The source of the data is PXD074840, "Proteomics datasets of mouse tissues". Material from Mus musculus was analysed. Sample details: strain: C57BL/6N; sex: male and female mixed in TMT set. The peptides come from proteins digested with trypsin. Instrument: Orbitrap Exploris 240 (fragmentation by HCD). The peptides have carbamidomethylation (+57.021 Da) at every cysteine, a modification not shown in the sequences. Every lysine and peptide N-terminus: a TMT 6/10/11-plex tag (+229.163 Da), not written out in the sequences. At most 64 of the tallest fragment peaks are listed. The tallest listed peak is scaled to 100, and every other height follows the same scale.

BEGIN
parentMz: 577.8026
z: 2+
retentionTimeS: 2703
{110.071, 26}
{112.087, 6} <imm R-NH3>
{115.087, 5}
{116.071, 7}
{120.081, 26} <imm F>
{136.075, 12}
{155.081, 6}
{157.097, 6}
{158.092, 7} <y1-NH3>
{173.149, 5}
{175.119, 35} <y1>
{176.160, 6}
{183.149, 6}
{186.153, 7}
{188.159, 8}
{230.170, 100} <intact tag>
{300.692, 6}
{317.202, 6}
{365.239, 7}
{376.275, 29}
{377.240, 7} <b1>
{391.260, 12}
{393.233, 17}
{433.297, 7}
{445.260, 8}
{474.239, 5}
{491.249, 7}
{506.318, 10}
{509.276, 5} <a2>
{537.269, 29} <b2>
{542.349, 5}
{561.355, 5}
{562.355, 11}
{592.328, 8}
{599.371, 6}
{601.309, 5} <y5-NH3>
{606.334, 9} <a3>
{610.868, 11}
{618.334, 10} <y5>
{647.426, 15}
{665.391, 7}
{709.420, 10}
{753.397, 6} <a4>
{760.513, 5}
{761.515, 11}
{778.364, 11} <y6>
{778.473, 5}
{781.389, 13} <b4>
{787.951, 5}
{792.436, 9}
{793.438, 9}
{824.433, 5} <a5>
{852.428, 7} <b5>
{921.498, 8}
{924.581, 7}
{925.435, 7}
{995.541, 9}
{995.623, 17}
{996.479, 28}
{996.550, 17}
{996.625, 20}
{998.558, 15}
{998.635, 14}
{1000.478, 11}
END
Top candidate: FCPFAQR (0.98)
Mods: only the fixed ones
Chemical formula: C50[13C]4H80N13[15N]O12S
Theoretical neutral mass: 1153.5905 Da
Error: +0.1 ppm
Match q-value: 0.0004
From protein: Glutathione S-transferase omega-1 (Gsto1, O09131)
Protein positions: 31-37
Taxon: Mus musculus